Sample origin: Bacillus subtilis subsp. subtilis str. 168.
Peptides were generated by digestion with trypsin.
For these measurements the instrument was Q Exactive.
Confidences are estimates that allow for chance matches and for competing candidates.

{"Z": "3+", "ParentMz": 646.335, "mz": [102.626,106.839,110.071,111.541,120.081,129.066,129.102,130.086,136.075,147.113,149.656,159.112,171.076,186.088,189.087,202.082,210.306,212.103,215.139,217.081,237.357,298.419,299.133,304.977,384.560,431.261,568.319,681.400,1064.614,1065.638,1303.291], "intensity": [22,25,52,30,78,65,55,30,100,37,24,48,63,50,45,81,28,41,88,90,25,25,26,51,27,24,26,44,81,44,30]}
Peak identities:
| m/z | ion |
|---|---|
| 147.113 | y1 +K |
| 431.261 | y4 +LNG |
| 568.319 | y5 +H |
| 681.400 | y6 +L |
| 1064.614 | y10 |
| 217.081 | b2 +TD |
| 129.102 | y1-H2O |
| 130.086 | y1-NH3 |
| 189.087 | a2 |
| 299.133 | internal NPS |
| 110.071 | imm H |
Assignment: TDNPSNMIGQVVLHLNGK
Est. probability: 0.90
Runners-up: none close
Formula: C82H137N25O27S
Matched intensity: 35%
Taxon: Bacillus subtilis
Neutral mass: 1935.983 Da